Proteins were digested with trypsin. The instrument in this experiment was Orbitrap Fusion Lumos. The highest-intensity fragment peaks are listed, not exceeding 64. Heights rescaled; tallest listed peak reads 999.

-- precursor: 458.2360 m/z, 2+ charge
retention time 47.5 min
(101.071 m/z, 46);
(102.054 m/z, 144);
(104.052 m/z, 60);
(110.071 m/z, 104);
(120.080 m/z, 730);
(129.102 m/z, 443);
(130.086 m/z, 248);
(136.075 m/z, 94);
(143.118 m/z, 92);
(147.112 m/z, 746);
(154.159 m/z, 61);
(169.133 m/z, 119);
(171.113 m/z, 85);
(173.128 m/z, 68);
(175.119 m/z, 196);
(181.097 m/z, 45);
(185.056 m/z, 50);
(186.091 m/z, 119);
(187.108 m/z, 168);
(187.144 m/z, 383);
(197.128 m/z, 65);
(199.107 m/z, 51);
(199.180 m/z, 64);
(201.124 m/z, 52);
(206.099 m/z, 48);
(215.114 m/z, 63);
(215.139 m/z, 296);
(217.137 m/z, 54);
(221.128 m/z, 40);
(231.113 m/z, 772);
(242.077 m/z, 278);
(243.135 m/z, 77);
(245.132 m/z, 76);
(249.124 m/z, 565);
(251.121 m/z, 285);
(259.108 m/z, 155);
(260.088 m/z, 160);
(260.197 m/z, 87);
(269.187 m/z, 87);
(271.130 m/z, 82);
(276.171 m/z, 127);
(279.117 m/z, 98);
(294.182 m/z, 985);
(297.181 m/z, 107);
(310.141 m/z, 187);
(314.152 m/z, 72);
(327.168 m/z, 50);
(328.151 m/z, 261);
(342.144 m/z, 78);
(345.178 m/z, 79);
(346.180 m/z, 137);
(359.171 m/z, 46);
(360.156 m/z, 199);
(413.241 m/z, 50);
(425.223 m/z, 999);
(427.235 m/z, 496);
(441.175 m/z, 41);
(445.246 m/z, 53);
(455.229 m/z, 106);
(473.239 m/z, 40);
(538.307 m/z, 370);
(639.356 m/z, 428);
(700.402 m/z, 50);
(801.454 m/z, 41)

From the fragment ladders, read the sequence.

A neutral mass of 914.457 Da follows from the precursor at m/z 458.2360 with charge 2+.

From a start of water plus a proton (19.018), the y ions read from the C-terminal end:
y1 147.112: +128.094 = K
y2 294.182: +147.070 = F
y3 425.223: +131.041 = M
y4 538.307: +113.084 = L/I
y5 639.356: +101.049 = T
Intact peptide (MH+) less the final y ion: 276.11 = possibly E + F

That gives {276.11}TLMFK; these steps do not settle the rest. Read L as L or I.

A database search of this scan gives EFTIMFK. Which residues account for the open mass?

276.11 Da is EF, whose residues add up to 276.111.
Calculated mass 914.457 Da; observed 914.457 Da.

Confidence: 99%
Peak labels: 425.223: y3 | 294.182: y2 | 147.112: y1 | 120.080: Imm-F | 249.124: a2 | 129.102: y1-H2O | 639.356: y5 | 187.144: internal TI-CO | 538.307: y4 | 215.139: internal TI | 251.121: internal MF-CO | 130.086: y1-NH3 | 360.156: b3-H2O | 259.108: b2-H2O | 102.054: a1 | 346.180: internal TIM | 276.171: y2-H2O | 279.117: internal MF | 245.132: internal IM | 197.128: internal TI-H2O | 104.052: Imm-M | 217.137: internal IM-CO | 473.239: b4-H2O